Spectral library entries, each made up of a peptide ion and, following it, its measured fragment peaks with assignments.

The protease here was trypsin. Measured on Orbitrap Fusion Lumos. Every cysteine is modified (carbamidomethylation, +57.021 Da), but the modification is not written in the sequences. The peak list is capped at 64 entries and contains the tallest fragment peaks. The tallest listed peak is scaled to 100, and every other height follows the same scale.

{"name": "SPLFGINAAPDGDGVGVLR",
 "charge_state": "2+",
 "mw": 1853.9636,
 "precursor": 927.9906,
 "peak_list": [[149.340, 46], [159.091, 31], [163.508, 20], [171.113, 40, "internal-GI"], [175.119, 44, "y1"], [185.092, 39, "b2"], [185.127, 39], [211.143, 27, "internal-PL"], [264.660, 23], [280.167, 23, "b3-H2O"], [285.848, 25], [287.131, 24], [292.132, 31], [298.177, 48, "b3"], [299.578, 24], [335.437, 24], [358.212, 27, "internal-PLF"], [415.227, 24], [457.091, 24], [489.201, 25], [502.268, 27, "b5"], [587.362, 25], [600.382, 90, "y6"], [772.433, 67, "y8"], [968.505, 58], [969.493, 26], [984.511, 100, "y10"], [1069.555, 36], [1126.580, 32, "y12"], [1221.549, 28], [1240.626, 83, "y13"], [1241.613, 35], [1410.730, 58, "y15"], [1411.751, 37]]}
Reliability: 99%